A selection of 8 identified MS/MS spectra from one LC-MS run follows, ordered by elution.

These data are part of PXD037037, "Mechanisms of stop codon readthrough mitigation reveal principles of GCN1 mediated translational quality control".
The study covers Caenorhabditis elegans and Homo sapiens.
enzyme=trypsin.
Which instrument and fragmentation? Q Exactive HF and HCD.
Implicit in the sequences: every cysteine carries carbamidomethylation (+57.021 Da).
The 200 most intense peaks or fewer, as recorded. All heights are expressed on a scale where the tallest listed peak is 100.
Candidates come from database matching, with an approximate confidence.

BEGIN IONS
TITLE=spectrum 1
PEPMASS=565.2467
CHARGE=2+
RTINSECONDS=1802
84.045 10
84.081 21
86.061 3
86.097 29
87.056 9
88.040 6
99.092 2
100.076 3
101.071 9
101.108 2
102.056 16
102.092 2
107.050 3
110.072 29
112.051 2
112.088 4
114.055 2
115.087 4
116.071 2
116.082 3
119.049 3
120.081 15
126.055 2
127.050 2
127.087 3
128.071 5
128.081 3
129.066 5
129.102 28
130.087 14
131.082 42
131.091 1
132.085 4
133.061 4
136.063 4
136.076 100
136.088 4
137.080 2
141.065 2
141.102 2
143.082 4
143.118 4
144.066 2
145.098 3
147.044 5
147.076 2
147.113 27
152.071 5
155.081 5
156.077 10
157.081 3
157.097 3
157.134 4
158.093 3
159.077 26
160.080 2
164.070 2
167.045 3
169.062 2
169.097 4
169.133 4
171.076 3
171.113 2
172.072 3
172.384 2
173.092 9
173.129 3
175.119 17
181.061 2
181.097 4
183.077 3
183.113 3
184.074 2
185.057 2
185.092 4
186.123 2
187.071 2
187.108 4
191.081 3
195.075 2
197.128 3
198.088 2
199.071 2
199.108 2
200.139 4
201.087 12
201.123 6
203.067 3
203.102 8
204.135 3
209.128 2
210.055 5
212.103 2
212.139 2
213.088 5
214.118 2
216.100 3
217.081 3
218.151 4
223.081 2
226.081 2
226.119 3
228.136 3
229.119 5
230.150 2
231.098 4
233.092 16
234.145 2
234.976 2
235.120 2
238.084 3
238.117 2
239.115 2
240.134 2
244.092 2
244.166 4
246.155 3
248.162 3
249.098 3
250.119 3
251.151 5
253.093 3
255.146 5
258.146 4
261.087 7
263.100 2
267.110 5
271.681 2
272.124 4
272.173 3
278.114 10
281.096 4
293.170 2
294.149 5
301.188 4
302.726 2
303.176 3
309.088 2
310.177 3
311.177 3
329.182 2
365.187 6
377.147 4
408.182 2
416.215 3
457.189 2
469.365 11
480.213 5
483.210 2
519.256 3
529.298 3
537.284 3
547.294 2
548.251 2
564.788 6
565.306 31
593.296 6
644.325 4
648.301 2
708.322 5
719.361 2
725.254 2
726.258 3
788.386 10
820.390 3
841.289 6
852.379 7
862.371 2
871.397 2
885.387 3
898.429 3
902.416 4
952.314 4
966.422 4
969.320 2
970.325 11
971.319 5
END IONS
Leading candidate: YNGSDLDAM[+15.9949]K, confident
Precursor error: +2.7 ppm
Matched intensity: 32%
From protein: Probable 26S proteasome regulatory subunit rpn-6.1 (rpn-6.1, Q20938)
Observed mass: 1128.479 Da
Stretches of unproven order: G3-S4
Peak labels:
- Y immonium, 136.076
- L/I immonium, 86.097
- y1-18, 129.102
- y1, 147.113
- K-17 immonium, 84.081
- y1-17, 130.087
- b2, 278.114
- N immonium, 87.056
- b2-17, 261.087
- y8, 852.379
- D immonium, 88.040
- y3, 365.187
- y5, 593.296
- y4, 480.213
- y2, 294.149
- y6, 708.322
- y3-64, 301.188
- y9-64, 902.416
- y9, 966.422
- y6-64, 644.325
- a2, 250.119
- y4-64, 416.215
- y5-64, 529.298
- Y immonium+i, 137.080
- y2-64, 230.150
- K immonium, 101.108
- y1-17+i, 131.091

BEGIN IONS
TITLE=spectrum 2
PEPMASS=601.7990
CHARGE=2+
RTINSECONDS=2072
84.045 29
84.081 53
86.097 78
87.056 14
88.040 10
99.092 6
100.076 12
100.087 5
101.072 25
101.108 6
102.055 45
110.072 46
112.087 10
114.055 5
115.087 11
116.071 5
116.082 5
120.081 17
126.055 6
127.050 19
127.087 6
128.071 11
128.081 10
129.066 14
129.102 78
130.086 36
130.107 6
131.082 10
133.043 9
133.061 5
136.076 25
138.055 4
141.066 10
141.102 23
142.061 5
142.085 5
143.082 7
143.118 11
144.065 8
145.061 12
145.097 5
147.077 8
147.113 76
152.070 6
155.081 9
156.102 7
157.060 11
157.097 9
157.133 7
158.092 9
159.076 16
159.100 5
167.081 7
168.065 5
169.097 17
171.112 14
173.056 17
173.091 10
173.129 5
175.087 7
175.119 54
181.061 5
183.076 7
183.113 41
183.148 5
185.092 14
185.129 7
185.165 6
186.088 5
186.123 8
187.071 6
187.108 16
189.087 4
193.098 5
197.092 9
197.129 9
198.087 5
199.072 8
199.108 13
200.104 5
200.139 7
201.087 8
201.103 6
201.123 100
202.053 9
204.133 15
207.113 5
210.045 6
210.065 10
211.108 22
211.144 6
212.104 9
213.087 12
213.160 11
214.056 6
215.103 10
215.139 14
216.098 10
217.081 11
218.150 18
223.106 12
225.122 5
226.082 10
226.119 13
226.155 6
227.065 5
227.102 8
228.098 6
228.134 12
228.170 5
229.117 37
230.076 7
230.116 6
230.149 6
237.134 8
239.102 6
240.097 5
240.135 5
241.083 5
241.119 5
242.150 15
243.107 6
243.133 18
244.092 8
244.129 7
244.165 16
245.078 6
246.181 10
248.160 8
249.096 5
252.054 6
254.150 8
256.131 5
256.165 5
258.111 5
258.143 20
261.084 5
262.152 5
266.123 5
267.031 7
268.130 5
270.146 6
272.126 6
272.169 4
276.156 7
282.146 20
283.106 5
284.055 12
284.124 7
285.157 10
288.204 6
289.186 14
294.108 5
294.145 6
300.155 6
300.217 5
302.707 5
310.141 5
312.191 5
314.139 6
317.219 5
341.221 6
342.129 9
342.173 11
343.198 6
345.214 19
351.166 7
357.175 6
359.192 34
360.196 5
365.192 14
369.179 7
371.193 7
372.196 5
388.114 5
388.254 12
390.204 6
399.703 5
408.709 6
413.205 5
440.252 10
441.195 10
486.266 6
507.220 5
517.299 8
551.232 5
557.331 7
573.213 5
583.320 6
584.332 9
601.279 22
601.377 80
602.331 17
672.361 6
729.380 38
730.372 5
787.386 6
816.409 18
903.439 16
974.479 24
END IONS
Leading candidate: EVASSPDEVAAK, confident
Precursor error: +0.7 ppm
Matched intensity: 32%
Observed mass: 1201.583 Da
Stretches of unproven order: E1-V2, P6-D7
Peak labels:
- a2, 201.123
- y1-18, 129.102
- y1, 147.113
- K-17 immonium, 84.081
- a1, 102.055
- y7, 729.380
- b2, 229.117
- y1-17, 130.086
- E-18 immonium, 84.045
- y10, 974.479
- b2-18, 211.108
- b3-18, 282.146
- internal-VAS, 258.143
- y8, 816.409
- y2, 218.150
- y9, 903.439
- internal-VAA, 242.150
- y7^2, 365.192
- y3, 289.186
- y4, 388.254
- D immonium, 88.040
- internal-PDEV, 441.195
- internal-PDE, 342.129
- y5, 517.299
- y2-18, 200.139
- internal-EVAA, 371.193
- b4-18, 369.179
- y8^2, 408.709
- internal-SSP, 272.126
- y1-18+i, 130.107
- b3, 300.155
- K immonium, 101.108
- internal-VAS-18, 240.135
- y8-18^2, 399.703

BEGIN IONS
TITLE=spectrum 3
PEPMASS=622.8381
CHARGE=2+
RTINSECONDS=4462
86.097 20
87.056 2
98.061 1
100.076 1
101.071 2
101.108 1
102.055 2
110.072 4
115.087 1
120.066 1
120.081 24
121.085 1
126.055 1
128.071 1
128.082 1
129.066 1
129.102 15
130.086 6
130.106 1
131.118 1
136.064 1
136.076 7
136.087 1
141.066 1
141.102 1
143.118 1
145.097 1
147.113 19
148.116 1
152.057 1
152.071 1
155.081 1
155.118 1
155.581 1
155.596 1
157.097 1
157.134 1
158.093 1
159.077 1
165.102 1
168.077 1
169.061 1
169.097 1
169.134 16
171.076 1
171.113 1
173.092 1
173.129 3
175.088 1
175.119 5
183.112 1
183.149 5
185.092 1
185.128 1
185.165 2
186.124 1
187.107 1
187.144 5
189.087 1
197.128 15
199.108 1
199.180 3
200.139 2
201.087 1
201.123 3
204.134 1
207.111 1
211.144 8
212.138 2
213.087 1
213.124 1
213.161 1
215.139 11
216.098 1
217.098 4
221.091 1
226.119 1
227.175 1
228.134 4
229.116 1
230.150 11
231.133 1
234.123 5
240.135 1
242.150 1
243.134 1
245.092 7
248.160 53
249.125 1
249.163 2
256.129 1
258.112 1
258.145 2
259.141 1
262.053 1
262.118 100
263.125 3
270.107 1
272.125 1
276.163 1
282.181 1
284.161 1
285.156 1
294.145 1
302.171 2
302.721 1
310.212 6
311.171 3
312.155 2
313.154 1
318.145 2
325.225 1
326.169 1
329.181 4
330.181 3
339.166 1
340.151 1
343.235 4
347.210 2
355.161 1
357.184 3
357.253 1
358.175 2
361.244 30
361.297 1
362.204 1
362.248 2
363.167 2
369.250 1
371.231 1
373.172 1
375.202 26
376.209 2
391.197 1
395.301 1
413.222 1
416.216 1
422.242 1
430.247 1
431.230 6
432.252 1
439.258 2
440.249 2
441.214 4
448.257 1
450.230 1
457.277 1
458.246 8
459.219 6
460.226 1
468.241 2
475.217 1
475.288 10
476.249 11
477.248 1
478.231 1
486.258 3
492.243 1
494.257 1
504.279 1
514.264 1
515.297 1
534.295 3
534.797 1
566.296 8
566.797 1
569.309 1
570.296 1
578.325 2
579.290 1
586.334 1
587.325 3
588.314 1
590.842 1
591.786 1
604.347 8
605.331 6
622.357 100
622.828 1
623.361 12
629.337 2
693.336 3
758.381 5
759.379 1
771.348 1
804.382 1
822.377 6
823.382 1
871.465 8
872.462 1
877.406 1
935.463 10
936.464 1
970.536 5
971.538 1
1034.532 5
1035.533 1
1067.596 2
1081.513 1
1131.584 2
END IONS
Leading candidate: IPVIENM[+15.9949]GVTR, probable
Precursor error: +1.8 ppm
Matched intensity: 15%
From protein: Probable U2 small nuclear ribonucleoprotein A' (mog-2, Q9BLB6)
Observed mass: 1243.662 Da
Stretches of unproven order: G8-T10
Peak labels:
- L/I immonium, 86.097
- y8, 935.463
- y10^2, 566.296
- b2, 211.144
- y8-64, 871.465
- y7, 822.377
- b3, 310.212
- a2, 183.149
- y7-64, 758.381
- y9, 1034.532
- y9-64, 970.536
- y1, 175.119
- y10-64^2, 534.295
- y6, 693.336
- y6-64, 629.337
- y10, 1131.584
- N immonium, 87.056
- E immonium, 102.055
- y4, 432.252
- y10^2+i, 566.797
- y7-64+i, 759.379
- y8+i, 936.464
- y5, 579.290
- y8-64+i, 872.462
- y7+i, 823.382
- y1-17, 158.093
- y2-17, 259.141
- y10-64^2+i, 534.797
- y9-64+i, 971.538
- y9+i, 1035.533
- y5-64, 515.297
- precursor-64^2, 590.842

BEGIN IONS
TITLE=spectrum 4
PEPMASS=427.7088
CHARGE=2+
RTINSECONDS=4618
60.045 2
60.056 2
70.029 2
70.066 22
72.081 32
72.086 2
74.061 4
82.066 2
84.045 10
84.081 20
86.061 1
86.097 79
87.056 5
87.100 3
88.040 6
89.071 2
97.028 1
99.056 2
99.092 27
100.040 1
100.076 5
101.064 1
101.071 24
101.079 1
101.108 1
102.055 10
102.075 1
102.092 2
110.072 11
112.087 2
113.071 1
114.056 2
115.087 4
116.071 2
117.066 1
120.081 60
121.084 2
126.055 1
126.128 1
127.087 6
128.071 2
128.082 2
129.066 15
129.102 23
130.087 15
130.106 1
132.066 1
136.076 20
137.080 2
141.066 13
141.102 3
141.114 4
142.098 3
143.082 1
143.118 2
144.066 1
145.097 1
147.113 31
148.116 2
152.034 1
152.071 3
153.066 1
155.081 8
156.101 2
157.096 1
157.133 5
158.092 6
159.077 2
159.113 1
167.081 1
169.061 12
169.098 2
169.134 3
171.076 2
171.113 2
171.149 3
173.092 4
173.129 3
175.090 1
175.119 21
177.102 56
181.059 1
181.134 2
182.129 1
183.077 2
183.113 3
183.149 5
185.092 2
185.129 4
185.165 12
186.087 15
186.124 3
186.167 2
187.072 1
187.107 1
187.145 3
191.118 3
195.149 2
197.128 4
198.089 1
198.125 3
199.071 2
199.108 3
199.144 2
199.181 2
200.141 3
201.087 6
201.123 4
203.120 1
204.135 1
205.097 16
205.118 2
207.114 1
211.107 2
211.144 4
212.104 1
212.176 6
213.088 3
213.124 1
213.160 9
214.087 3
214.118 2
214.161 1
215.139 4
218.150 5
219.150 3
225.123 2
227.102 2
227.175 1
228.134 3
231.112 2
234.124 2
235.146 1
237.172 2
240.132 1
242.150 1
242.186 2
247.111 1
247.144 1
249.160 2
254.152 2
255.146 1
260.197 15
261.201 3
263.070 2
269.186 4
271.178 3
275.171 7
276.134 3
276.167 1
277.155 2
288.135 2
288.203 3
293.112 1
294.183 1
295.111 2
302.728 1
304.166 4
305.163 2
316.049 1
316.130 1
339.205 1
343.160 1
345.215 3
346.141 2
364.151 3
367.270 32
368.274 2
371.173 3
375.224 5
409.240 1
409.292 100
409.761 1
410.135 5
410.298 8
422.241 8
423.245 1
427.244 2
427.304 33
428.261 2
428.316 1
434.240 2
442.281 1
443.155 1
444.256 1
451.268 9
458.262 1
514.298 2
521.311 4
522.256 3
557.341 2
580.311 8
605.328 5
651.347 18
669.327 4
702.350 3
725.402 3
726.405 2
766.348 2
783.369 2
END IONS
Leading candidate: ANFM[+15.9949]DLK, confident
Precursor error: +3.1 ppm
Matched intensity: 28%
From protein: V-type proton ATPase 116 kDa subunit a 2 (vha-5, G5EEK9)
Observed mass: 853.403 Da
Stretches of unproven order: none
Peak labels:
- L/I immonium, 86.097
- F immonium, 120.081
- y1, 147.113
- y1-18, 129.102
- K-17 immonium, 84.081
- y1-17, 130.087
- y2, 260.197
- b2, 186.087
- b2-17, 169.061
- a2, 158.092
- D immonium, 88.040
- y3, 375.224
- y5-64, 605.328
- N immonium, 87.056
- internal-FM[+15.9949]D, 410.135
- y5, 669.327
- L/I immonium+i, 87.100
- y2+i, 261.201
- y4, 522.256
- y6-17, 766.348
- y1+i, 148.116
- y2-18, 242.186
- a3, 305.163
- F immonium+i, 121.084
- y6, 783.369
- K immonium, 101.108
- y1-18+i, 130.106
- b3-17, 316.130
- y4-64, 458.262

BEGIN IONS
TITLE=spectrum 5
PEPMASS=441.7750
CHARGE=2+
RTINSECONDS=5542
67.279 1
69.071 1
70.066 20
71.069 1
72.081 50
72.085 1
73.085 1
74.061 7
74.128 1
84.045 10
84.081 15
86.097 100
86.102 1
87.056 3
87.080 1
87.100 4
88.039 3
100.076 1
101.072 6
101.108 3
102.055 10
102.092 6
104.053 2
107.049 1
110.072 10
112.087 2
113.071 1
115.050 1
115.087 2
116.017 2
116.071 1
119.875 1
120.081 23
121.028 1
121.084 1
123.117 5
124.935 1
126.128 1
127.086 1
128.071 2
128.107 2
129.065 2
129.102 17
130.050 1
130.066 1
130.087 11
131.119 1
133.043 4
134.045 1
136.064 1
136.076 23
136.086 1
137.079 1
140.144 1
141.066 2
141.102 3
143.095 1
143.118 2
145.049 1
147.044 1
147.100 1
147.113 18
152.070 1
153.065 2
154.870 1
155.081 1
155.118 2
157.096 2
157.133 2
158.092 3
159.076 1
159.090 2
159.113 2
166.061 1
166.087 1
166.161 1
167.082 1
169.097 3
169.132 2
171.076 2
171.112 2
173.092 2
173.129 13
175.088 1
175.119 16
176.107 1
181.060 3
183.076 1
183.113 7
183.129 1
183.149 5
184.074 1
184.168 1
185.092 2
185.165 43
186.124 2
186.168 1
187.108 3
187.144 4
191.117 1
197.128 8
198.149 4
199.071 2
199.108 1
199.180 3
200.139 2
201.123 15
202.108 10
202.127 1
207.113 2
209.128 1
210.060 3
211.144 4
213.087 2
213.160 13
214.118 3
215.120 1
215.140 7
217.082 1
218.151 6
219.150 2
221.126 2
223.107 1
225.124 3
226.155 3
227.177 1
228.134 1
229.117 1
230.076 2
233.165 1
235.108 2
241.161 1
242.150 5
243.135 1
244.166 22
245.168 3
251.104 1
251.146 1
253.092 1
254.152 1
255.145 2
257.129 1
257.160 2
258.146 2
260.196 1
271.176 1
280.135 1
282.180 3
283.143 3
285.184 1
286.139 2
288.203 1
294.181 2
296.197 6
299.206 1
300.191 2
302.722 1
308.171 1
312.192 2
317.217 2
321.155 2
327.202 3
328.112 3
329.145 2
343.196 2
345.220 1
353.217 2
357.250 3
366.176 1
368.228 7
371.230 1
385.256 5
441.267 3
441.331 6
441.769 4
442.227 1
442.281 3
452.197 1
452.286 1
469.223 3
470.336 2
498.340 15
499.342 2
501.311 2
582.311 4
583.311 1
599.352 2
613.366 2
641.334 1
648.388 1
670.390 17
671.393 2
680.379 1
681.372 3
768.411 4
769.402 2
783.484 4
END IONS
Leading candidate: VLGDIPLR, confident
Precursor error: +2.3 ppm
Matched intensity: 40%
From protein: Probable dual specificity protein kinase madd-3 (madd-3, G5EDB2)
Observed mass: 881.535 Da
Stretches of unproven order: V1-L2
Peak labels:
- L/I immonium, 86.097
- V immonium, 72.081
- a2, 185.165
- P immonium, 70.066
- y6, 670.390
- y1, 175.119
- y4, 498.340
- internal-DI-28, 201.123
- b2, 213.160
- y3-17, 368.228
- internal-IP-28, 183.149
- y3, 385.256
- internal-IP, 211.144
- y1-17, 158.092
- D immonium, 88.039
- internal-LG, 171.112
- R-17 immonium, 112.087
- y6+i, 671.393
- internal-LG-28, 143.118
- y4+i, 499.342
- y5, 613.366
- internal-LGD, 286.139
- y2, 288.203
- y2-17, 271.176
- P immonium+i, 71.069
- internal-DI, 229.117
- internal-DI-28+i, 202.127
- V immonium+i, 73.085
- a2+i, 186.168
- y4-17^2, 241.161

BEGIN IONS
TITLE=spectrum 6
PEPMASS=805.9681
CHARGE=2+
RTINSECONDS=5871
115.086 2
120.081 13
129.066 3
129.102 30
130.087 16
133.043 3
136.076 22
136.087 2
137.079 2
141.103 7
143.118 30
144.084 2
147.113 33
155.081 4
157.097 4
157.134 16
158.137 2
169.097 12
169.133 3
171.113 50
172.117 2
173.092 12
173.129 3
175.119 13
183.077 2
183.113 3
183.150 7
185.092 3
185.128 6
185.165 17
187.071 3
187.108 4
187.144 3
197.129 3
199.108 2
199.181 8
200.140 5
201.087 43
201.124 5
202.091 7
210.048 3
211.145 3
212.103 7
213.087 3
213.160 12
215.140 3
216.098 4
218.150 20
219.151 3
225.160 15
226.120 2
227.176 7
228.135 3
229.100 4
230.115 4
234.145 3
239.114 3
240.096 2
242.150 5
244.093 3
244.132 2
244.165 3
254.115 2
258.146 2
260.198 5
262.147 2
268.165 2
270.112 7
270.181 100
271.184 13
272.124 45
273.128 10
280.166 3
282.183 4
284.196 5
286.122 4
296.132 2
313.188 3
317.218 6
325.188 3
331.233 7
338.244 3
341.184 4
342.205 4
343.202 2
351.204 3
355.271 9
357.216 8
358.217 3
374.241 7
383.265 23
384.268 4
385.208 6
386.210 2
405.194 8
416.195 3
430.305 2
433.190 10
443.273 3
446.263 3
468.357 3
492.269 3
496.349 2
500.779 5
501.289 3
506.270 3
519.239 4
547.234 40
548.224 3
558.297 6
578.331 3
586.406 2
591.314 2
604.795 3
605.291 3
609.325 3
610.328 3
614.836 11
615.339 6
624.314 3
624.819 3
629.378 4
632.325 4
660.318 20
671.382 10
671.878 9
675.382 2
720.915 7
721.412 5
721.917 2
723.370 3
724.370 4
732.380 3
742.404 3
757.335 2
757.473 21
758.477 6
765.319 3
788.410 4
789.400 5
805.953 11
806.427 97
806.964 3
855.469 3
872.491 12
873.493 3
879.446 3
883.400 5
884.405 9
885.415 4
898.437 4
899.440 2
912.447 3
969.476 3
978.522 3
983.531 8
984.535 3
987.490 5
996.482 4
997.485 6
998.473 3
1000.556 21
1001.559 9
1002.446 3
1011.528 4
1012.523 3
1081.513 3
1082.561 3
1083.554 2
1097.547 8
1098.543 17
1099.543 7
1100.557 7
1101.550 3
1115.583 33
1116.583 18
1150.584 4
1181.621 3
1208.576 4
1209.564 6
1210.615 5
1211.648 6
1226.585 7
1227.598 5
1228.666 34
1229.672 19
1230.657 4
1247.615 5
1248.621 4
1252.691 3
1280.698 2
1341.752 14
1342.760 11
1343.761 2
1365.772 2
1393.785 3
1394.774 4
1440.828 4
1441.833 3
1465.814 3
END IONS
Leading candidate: GIVILDQDGNRVLAK, confident
Precursor error: +4.0 ppm
Matched intensity: 49%
From protein: Probable coatomer subunit zeta (copz-1, O17901)
Observed mass: 1609.922 Da
Stretches of unproven order: G1-I2, G9-N10
Peak labels:
- b3, 270.181
- b2, 171.113
- y11, 1228.666
- y10, 1115.583
- y1, 147.113
- y1-18, 129.102
- a2, 143.118
- b4, 383.265
- y9, 1000.556
- y7, 757.473
- y2, 218.150
- y11+i, 1229.672
- y10+i, 1116.583
- y10-17, 1098.543
- internal-IV-28, 185.165
- y1-17, 130.087
- internal-LA-28, 157.134
- y12, 1341.752
- b3+i, 271.184
- internal-IV, 213.160
- y8, 872.491
- y11^2, 614.836
- y12+i, 1342.760
- y12^2, 671.382
- a4, 355.271
- y12^2+i, 671.878
- y9+i, 1001.559
- internal-IL-28, 199.181
- y9-17, 983.531
- y10-17+i, 1099.543
- y13^2, 720.915
- y3, 331.233
- internal-IL, 227.176
- y11-17, 1211.648
- y7+i, 758.477
- internal-LA, 185.128
- y11^2+i, 615.339
- y10^2, 558.297
- internal-VLA, 284.196
- y2-17, 201.124
- y13^2+i, 721.412
- y2-18, 200.140
- y9^2, 500.779
- b4+i, 384.268
- internal-DQ-28, 216.098
- y13, 1440.828
- internal-ILD, 342.205
- b11, 1181.621
- b13, 1393.785
- y9-17+i, 984.535
- y9-17^2, 492.269
- y8+i, 873.493
- a5, 468.357
- internal-DQ, 244.093
- y8-17, 855.469
- y13+i, 1441.833
- b2+i, 172.117
- b5, 496.349
- b12, 1280.698
- y12+2i, 1343.761
- y5, 586.406
- y13^2+2i, 721.917
- b11^2, 591.314
- y4, 430.305
- internal-LA-28+i, 158.137
Looks chimeric with: AEAIQTICNYEGIK, 2+, precursor 805.40. Ions: b2 201.087, y2 260.198, b3 272.124, y3 317.218, b4 385.208, y4 446.263, y5 609.325, y6 723.370, y7 883.400, y8 996.482

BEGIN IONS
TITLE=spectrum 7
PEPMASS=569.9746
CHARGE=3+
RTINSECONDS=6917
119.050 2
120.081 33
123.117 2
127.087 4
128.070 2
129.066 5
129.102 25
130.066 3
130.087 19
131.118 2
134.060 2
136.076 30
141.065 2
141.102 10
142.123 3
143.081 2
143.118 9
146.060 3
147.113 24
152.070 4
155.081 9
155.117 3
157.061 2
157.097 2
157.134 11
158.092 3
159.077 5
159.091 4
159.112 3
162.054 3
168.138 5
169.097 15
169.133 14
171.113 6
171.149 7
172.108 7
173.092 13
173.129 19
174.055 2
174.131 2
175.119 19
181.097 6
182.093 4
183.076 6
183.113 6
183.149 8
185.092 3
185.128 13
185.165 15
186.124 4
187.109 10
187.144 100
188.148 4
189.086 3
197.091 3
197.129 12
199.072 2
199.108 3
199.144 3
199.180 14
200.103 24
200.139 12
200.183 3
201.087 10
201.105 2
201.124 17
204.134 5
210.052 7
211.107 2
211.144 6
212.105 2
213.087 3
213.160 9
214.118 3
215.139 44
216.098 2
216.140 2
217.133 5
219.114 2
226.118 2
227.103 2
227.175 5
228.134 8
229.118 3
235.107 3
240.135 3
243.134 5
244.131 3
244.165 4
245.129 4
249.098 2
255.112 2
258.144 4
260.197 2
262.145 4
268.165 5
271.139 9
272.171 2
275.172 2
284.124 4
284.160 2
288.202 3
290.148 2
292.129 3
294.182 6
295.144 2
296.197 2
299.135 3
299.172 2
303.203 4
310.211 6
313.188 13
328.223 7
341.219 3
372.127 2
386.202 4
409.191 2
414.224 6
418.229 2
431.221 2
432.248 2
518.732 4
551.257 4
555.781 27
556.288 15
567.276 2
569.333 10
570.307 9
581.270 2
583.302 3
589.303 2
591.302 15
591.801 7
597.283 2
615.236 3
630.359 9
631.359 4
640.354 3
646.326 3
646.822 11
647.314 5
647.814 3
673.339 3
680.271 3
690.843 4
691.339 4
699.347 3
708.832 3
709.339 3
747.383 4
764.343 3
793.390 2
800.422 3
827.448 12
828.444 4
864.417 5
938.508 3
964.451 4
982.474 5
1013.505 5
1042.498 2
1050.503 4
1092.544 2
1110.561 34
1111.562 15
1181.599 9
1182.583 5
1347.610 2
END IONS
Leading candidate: TLLAQAPADTREFFK, confident
Precursor error: +1.6 ppm
Matched intensity: 51%
From protein: Intermediate filament protein ifb-2 (ifb-2, Q19286)
Observed mass: 1706.902 Da
Stretches of unproven order: T1-L2, A4-Q5, A8-D9, T10-F13
Peak labels:
- a2, 187.144
- b2, 215.139
- y9, 1110.561
- F immonium, 120.081
- y9^2, 555.781
- y1-18, 129.102
- internal-AQ, 200.103
- y1, 147.113
- y1-17, 130.087
- y9^2+i, 556.288
- y9+i, 1111.562
- internal-AP, 169.097
- y10^2, 591.302
- internal-LL-28, 199.180
- internal-LAQ, 313.188
- internal-LA, 185.128
- y6, 827.448
- b2-18, 197.129
- y11-17^2, 646.822
- internal-LA-28, 157.134
- internal-AP-28, 141.102
- y10, 1181.599
- internal-AQA, 271.139
- internal-AQ-28, 172.108
- b3, 328.223
- y10^2+i, 591.801
- y2, 294.182
- y6^2, 414.224
- b3-18, 310.211
- y8, 1013.505
- internal-LL, 227.175
- a2+i, 188.148
- y12^2+i, 691.339
- y13^2, 747.383
- y6+i, 828.444
- internal-PAD, 284.124
- y12^2, 690.843
- internal-LL-28+i, 200.183
- y11-18^2, 646.326
- internal-APA, 240.135
- y9-18, 1092.544
- b2+i, 216.140
- internal-FF, 295.144

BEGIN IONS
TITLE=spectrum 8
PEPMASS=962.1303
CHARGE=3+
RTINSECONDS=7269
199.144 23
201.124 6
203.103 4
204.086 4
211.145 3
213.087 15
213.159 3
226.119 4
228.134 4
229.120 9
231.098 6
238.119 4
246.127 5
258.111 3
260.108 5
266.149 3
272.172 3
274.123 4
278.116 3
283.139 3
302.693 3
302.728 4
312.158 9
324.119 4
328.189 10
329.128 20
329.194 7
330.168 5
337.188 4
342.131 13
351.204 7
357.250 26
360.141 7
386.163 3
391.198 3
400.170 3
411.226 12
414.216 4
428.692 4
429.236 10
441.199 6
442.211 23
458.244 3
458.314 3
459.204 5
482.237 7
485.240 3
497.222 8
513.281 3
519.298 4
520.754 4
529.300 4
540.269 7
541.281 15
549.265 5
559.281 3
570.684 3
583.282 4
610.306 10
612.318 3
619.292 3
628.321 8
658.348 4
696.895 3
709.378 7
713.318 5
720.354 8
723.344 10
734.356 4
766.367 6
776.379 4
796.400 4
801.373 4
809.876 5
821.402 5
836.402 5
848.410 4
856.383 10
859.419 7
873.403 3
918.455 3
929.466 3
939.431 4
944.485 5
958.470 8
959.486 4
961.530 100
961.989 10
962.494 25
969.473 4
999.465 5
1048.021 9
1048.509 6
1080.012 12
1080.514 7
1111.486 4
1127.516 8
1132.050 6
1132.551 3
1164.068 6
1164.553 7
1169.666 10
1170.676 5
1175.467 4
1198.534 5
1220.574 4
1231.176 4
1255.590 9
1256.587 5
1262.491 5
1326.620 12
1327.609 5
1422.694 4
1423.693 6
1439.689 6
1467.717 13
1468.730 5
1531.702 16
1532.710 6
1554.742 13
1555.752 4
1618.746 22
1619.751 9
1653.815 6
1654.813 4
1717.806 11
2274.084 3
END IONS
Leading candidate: VVETEPAPACIVSPDTM[+15.9949]IHYEGDPIK, confident
Precursor error: +0.7 ppm
Matched intensity: 43%
From protein: Transitional endoplasmic reticulum ATPase homolog 1 (cdc-48.1, P54811)
Observed mass: 2883.369 Da
Stretches of unproven order: P6-A7, P8-I11, P14-I18, G22-D23, P24-K26
Peak labels:
- y3, 357.250
- internal-PACI, 442.211
- b2, 199.144
- y14, 1618.746
- internal-PAC, 329.128
- y13, 1531.702
- internal-PACIV, 541.281
- y14-64, 1554.742
- internal-ETE-18, 342.131
- y13-64, 1467.717
- y19^2, 1080.012
- b4-18, 411.226
- y15, 1717.806
- internal-PAPACI, 610.306
- b3, 328.189
- b4, 429.236
- b23-18^2, 1255.590
- y14+i, 1619.751
- internal-VET-18, 312.158
- y19-64^2, 1048.021
- internal-PAPAC, 497.222
- y8, 958.470
- b5-18, 540.269
- internal-ETE, 360.141
- y19^2+i, 1080.514
- y15^2, 859.419
- y21^2, 1164.068
- y13^2, 766.367
- y13+i, 1532.710
- y15-64, 1653.815
- y14^2, 809.876
- y7, 821.402
- internal-VET, 330.168
- y13-64+i, 1468.730
- internal-IHY, 414.216
- y15-64+i, 1654.813
- y14-64+i, 1555.752
- y5, 529.300
- y14-17^2, 801.373
- internal-PAPA, 337.188
- y6, 658.348
- internal-PAP, 266.149